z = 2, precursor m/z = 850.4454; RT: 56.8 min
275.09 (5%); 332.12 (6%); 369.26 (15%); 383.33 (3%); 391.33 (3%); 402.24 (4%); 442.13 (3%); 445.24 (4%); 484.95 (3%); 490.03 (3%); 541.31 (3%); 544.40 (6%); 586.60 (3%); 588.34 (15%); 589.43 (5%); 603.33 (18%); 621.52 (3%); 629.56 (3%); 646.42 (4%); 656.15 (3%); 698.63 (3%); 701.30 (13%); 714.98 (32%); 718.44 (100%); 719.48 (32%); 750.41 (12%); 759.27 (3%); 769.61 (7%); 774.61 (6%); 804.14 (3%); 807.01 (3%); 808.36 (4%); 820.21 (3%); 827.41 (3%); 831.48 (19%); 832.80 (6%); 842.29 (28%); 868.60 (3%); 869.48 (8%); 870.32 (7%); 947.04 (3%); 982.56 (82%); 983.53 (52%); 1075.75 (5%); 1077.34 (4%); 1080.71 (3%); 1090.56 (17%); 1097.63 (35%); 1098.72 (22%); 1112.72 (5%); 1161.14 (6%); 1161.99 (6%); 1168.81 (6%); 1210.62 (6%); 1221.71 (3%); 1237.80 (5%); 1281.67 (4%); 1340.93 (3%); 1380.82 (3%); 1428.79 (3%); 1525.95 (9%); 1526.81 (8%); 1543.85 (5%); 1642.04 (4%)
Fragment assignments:
869.48,y(7)
982.56,y(8)
1097.63,y(9)
1210.62,y(10)
1281.67,y(11)
1380.82,y(12)
1543.85,y(13)
603.33,b(5)
718.44,b(6)
831.48,b(7)
1075.75,b(9)
1525.95,b(13)
445.24,y(4)-NH3
402.24,b(3)-NH3
701.30,b(6)-NH3
1221.71,b(10)-NH3
391.33,a(3)
842.29,prec-NH3++
719.48,b(6) 13C
983.53,y(8) 13C
1098.72,y(9) 13C
Shortlist:
* RYVAIDIPFYTGER (very strong)
Calculated monoisotopic mass: 1698.8730 Da
Precursor mass error: +1.9 ppm
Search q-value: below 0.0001
Neutral mass: 1698.876 Da
Residues whose order the peaks leave open: P8-F9, Y10-E13

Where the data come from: The sample under study is from Cutibacterium granulosum DSM 20700. Digestion of the proteins employed trypsin. Which instrument and fragmentation? Orbitrap Fusion Lumos and CID. Expect fragment mass errors of up to 0.5 m/z.